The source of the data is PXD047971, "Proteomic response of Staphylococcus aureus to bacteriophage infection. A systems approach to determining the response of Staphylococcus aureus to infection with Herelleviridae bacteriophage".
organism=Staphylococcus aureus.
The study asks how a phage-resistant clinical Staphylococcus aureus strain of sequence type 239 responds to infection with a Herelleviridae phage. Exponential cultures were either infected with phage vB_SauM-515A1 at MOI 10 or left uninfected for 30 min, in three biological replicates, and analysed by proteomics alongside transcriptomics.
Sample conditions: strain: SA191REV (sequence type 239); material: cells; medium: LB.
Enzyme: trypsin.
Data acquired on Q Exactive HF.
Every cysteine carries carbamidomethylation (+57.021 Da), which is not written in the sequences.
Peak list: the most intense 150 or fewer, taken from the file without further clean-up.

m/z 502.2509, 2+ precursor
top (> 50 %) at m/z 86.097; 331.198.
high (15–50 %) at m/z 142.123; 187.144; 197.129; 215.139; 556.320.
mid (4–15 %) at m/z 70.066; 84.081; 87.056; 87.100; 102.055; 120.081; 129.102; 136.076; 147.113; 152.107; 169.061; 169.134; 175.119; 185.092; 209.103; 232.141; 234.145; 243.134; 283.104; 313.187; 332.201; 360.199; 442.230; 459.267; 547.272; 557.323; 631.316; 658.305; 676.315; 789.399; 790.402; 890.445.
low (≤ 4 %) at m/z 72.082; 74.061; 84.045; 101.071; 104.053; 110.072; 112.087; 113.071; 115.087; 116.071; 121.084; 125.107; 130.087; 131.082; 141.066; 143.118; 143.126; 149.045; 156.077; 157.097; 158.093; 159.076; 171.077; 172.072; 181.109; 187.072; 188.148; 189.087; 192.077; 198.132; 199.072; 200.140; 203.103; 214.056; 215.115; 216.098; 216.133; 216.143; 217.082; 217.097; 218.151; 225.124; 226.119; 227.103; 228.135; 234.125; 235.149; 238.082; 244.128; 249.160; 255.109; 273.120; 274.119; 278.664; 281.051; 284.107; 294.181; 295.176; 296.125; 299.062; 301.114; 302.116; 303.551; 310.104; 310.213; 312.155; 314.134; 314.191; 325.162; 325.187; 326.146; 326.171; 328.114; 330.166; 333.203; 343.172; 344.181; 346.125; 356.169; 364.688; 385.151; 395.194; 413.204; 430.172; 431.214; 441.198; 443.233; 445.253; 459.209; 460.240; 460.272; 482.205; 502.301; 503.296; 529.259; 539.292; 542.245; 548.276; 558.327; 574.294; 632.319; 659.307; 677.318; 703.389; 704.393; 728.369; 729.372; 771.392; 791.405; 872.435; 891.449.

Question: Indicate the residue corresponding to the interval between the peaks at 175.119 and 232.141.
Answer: That is a gap of 57.022, so it matches glycine (G) (residue mass 57.021).

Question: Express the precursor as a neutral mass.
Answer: 1002.487 Da. Working: subtract the proton mass 1.00728 from the m/z, then multiply by 2.

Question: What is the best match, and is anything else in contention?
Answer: EGNFPVQGR (99%)

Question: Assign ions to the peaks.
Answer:
  70.07 immonium P
  72.08 immonium V
  84.05 immonium E-H2O
  87.06 immonium N
  101.07 immonium Q
  102.06 a1
  112.09 immonium R-NH3
  120.08 immonium F
  121.08 immonium F M+1
  158.09 y1-NH3
  159.08 a2
  169.06 b2-H2O
  175.12 y1
  187.07 b2
  215.12 y2-NH3
  232.14 y2
  273.12 a3
  278.66 y5 2+
  283.10 b3-H2O
  284.11 b3-H2O M+1
  301.11 b3
  302.12 b3 M+1
  343.17 y3-NH3
  360.20 y3
  430.17 b4-H2O
  459.27 y4
  460.27 y4 M+1
  539.29 y5-NH3
  556.32 y5
  557.32 y5 M+1
  558.33 y5 M+2
  703.39 y6
  704.39 y6 M+1
Looks chimeric with: ITLESEPSK, 2+, precursor 502.27. Ions: y1 147.11, b2 215.14, y2 234.15, y3 331.20, y4 460.24, y5 547.27, y6 676.32, y7 789.40, y8 890.45